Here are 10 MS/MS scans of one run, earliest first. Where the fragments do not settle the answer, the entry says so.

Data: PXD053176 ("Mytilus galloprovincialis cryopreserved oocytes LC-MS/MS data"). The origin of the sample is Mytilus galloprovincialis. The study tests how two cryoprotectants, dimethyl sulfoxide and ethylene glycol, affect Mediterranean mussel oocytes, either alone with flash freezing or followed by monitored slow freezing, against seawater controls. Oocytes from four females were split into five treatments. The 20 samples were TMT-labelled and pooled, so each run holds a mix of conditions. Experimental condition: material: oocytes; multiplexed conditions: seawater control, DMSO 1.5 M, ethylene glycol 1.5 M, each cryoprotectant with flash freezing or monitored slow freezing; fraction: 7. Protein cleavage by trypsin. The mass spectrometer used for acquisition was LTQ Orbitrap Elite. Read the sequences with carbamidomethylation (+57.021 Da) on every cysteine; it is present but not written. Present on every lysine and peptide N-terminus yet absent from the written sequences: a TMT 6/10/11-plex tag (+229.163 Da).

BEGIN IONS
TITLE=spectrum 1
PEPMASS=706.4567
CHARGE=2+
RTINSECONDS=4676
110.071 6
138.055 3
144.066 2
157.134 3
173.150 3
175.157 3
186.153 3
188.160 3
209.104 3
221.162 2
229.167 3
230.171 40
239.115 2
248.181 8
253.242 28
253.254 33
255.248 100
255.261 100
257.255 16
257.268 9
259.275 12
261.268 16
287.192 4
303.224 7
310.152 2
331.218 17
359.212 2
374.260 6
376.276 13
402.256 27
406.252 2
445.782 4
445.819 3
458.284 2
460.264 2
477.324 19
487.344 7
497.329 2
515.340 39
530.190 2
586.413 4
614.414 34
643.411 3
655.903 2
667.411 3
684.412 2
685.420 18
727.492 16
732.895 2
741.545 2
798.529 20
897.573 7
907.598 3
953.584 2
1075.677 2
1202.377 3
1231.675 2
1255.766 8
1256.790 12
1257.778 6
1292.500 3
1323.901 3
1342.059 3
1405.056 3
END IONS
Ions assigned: 110.071 is imm(H) | 230.171 is tag ion | 303.224 is a1 | 310.152 is internal AHT | 331.218 is b1 | 374.260 is a2 | 376.276 is y1 | 402.256 is b2 | 477.324 is y2 | 487.344 is a3 | 497.329 is b3-H2O | 515.340 is b3 | 586.413 is a4 | 614.414 is b4 | 667.411 is y4-H2O | 685.420 is y4 | 727.492 is b5 | 798.529 is b6 | 897.573 is y6
Candidate sequences: {"TAIVIAHTK": 0.99}

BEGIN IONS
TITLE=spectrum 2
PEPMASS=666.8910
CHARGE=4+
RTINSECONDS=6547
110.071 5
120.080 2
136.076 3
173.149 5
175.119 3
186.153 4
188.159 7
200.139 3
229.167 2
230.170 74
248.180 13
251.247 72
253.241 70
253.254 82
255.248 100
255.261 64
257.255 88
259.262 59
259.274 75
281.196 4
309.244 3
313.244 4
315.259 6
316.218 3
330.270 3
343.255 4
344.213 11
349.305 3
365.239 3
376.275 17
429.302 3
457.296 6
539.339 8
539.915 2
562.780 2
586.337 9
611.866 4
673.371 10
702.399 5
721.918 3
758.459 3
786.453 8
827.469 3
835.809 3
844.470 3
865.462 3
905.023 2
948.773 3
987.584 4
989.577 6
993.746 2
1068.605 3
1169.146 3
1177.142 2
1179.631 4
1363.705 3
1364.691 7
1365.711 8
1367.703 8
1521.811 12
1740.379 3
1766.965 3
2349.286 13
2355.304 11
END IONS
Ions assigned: 136.076 is imm(Y) | 230.170 is tag ion | 316.218 is a1 | 344.213 is b1 | 376.275 is y1 | 429.302 is a2 | 457.296 is b2 | 539.339 is y2 | 586.337 is b3 | 611.866 is y5++ | 673.371 is b4 | 702.399 is y3 | 721.918 is b9++ | 758.459 is a5 | 786.453 is b5 | 865.462 is y4 | 987.584 is y10-H2O++ | 1521.811 is y8
Candidate sequences: {"NLESLKPSDKYYYK": 0.90}

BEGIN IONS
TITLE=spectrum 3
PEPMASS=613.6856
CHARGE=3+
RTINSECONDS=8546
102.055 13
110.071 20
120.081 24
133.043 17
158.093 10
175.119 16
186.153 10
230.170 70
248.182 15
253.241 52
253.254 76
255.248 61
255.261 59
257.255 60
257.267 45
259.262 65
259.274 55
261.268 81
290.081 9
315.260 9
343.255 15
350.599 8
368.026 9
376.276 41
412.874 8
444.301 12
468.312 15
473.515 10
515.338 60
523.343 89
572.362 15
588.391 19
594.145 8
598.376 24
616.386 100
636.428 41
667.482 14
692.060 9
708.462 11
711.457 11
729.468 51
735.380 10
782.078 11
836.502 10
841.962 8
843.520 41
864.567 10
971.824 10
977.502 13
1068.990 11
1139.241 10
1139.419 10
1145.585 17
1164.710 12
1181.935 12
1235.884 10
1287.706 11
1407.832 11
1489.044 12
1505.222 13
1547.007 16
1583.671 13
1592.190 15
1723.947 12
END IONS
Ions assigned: 102.055 is imm(E) | 120.081 is imm(F) | 133.043 is imm(C(cam)) | 230.170 is tag ion | 315.260 is a1 | 343.255 is b1 | 376.276 is y1 | 444.301 is b2 | 515.338 is b3 | 523.343 is y2 | 588.391 is a4 | 598.376 is b4-H2O | 616.386 is b4 | 636.428 is y3 | 711.457 is b5-H2O | 729.468 is b5 | 836.502 is y5 | 843.520 is b6
Candidate sequences: {"ITATINCEALFK": 0.99}

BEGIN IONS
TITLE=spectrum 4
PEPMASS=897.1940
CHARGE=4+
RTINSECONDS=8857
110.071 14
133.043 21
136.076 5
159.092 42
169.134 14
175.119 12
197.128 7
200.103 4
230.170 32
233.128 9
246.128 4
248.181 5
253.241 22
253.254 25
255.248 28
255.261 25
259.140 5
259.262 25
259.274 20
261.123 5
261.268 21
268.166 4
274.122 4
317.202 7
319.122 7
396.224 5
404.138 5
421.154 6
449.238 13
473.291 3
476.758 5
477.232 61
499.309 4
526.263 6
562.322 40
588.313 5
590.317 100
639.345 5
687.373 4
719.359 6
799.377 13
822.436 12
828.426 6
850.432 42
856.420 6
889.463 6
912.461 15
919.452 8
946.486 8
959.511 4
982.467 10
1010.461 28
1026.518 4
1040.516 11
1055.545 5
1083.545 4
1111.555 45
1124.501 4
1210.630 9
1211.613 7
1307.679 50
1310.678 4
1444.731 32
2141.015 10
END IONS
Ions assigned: 110.071 is imm(H) | 133.043 is imm(C(cam)) | 136.076 is imm(Y) | 159.092 is imm(W) | 169.134 is internal PV-CO | 175.119 is y1 | 197.128 is internal PV | 200.103 is internal AQ | 230.170 is tag ion | 233.128 is internal PY-CO | 246.128 is internal CL-CO | 259.140 is y2-NH3 | 261.123 is internal PY | 268.166 is internal PVA | 274.122 is internal CL | 317.202 is b1 | 396.224 is internal PVAQ | 404.138 is internal CWG | 421.154 is internal PYC | 449.238 is a2 | 473.291 is internal DK | 477.232 is b2 | 526.263 is y4 | 562.322 is a3 | 590.317 is b3 | 639.345 is y5 | 687.373 is b4 | 719.359 is internal MDKD | 799.377 is y6 | 822.436 is a5 | 850.432 is b5 | 912.461 is y7 | 982.467 is a6 | 1010.461 is b6 | 1040.516 is y8 | 1111.555 is y9 | 1210.630 is y10 | 1307.679 is y11 | 1444.731 is y12
Candidate sequences: {"SCLPYCWGAVMDKDHPVAQLCLSYTR": 0.99}

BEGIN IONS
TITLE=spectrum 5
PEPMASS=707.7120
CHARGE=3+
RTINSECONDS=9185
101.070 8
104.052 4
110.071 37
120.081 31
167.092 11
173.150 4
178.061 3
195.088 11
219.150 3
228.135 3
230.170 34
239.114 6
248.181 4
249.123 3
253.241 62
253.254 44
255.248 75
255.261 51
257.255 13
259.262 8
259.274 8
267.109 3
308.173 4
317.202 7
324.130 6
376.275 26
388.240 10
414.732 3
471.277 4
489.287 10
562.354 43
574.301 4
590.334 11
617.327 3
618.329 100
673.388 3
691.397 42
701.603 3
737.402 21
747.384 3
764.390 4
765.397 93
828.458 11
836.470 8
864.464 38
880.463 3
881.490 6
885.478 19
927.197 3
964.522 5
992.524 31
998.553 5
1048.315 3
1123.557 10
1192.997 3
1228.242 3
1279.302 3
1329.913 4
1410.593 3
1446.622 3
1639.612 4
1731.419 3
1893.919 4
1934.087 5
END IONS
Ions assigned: 101.070 is imm(Q) | 104.052 is imm(M) | 110.071 is imm(H) | 120.081 is imm(F) | 167.092 is internal GH-CO | 195.088 is internal GH | 228.135 is internal VQ | 230.170 is tag ion | 239.114 is internal HE-CO | 267.109 is internal HE | 308.173 is internal LGH | 317.202 is b1 | 324.130 is internal GHE | 376.275 is y1 | 388.240 is b2 | 414.732 is y4++ | 471.277 is b3-H2O | 489.287 is b3 | 562.354 is y2 | 590.334 is a4 | 618.329 is b4 | 673.388 is y3-H2O | 691.397 is y3 | 737.402 is a5 | 747.384 is b5-H2O | 765.397 is b5 | 828.458 is y4 | 836.470 is a6 | 864.464 is b6 | 885.478 is y5 | 992.524 is b7 | 998.553 is y6 | 1123.557 is b8
Candidate sequences: {"SATEFVQMLGHEWK": 0.99}

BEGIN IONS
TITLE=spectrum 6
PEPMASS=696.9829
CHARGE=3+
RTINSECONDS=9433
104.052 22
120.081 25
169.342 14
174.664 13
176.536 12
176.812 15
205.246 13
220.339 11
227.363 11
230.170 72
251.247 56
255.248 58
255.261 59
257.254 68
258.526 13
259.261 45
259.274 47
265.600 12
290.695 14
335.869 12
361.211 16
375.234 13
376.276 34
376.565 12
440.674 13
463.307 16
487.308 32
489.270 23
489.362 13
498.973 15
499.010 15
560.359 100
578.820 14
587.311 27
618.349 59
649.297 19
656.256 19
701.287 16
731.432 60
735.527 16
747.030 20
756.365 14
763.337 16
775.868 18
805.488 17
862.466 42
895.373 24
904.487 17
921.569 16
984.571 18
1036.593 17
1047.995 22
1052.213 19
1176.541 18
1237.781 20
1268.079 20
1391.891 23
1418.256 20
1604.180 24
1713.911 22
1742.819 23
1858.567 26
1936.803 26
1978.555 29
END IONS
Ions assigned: 104.052 is imm(M) | 120.081 is imm(F) | 230.170 is tag ion | 361.211 is b1 | 375.234 is y3 | 489.270 is b2 | 587.311 is y5 | 649.297 is b3 | 763.337 is b4 | 904.487 is y8
Candidate sequences: {"MQCNCMMGLFPDISR": 0.90}

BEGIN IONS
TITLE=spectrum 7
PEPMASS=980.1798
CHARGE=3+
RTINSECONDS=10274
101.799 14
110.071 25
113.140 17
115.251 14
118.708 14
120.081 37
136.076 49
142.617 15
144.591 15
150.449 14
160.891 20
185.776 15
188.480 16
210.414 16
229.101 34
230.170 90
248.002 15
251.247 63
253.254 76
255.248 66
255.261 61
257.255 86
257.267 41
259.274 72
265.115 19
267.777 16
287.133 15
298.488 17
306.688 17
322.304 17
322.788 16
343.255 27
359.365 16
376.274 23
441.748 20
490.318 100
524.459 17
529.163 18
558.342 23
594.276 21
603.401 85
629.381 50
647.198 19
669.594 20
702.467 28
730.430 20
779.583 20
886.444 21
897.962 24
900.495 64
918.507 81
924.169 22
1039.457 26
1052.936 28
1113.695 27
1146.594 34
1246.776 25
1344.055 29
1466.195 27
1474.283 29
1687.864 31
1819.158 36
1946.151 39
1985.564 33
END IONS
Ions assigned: 120.081 is imm(F) | 136.076 is imm(Y) | 230.170 is tag ion | 287.133 is internal NTA | 343.255 is b1 | 376.274 is y1 | 490.318 is y3 | 558.342 is b3 | 603.401 is y4 | 629.381 is b4 | 702.467 is y5 | 730.430 is b5 | 900.495 is b7-H2O | 918.507 is b7 | 1146.594 is b9
Candidate sequences: {"INTATTSPMYFNSYDVTTVLGGK": 0.90}

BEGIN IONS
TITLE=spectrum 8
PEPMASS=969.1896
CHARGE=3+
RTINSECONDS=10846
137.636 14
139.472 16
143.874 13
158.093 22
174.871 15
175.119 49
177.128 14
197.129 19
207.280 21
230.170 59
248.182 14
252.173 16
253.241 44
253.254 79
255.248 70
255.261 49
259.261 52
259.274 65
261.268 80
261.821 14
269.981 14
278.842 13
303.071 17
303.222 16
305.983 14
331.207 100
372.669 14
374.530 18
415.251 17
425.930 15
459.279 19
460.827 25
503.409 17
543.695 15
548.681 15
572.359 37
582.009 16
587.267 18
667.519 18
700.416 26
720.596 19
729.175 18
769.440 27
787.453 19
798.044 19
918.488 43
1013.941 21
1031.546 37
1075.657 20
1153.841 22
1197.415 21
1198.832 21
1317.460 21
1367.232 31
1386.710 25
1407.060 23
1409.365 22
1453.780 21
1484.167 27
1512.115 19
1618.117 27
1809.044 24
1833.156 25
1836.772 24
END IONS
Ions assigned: 158.093 is y1-NH3 | 175.119 is y1 | 230.170 is tag ion | 303.222 is a1 | 331.207 is y3 | 459.279 is b2 | 572.359 is b3 | 700.416 is b4 | 769.440 is b5-H2O | 787.453 is b5 | 918.488 is b6 | 1031.546 is y9 | 1386.710 is y12-NH3
Candidate sequences: {"TQLQSMLLMNLESRPVIFEDVGR": 0.90}

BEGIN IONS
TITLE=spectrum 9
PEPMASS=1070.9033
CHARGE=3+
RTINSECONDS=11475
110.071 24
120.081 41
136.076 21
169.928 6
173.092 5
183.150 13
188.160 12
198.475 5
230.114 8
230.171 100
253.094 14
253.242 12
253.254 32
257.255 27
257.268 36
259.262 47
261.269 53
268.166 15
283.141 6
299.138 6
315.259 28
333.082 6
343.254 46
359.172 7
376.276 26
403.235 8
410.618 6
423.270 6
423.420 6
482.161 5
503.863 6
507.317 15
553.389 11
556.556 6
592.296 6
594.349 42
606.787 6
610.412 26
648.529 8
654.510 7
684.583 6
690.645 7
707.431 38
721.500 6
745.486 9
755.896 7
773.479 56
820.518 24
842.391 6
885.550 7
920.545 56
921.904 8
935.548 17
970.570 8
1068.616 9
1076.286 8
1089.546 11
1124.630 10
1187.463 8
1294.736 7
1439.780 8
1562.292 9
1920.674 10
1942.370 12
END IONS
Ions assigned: 110.071 is imm(H) | 120.081 is imm(F) | 136.076 is imm(Y) | 173.092 is internal AT | 230.114 is internal GAT | 230.171 is tag ion | 253.094 is internal HD | 268.166 is internal PLG | 315.259 is a1 | 343.254 is b1 | 376.276 is y1 | 482.161 is internal DNHD | 507.317 is y2 | 553.389 is b3 | 594.349 is y3 | 610.412 is b4 | 707.431 is y4 | 745.486 is a5 | 773.479 is b5 | 820.518 is y5 | 920.545 is b6 | 935.548 is y6 | 1124.630 is b8
Candidate sequences: {"LPLGYFFGATAATGELADNHDIISMK": 0.90}

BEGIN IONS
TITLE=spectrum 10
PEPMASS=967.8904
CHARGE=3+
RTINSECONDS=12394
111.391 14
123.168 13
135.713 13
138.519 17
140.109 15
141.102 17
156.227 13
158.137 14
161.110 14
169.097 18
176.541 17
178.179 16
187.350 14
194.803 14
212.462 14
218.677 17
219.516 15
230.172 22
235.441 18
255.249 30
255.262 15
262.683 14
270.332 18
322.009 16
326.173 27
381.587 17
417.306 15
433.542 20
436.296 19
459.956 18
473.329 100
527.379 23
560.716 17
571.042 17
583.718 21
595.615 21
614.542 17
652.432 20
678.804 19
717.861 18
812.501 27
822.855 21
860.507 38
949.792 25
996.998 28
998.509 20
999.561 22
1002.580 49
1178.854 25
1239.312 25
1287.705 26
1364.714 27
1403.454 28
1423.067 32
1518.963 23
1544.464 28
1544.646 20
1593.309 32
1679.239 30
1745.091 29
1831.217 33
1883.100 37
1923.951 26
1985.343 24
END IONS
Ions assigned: 230.172 is tag ion | 473.329 is y2 | 527.379 is b3 | 860.507 is b6 | 1002.580 is b8
Candidate sequences: {"IIAFADAAIAPIDFPTAPAYAVPK": 0.60}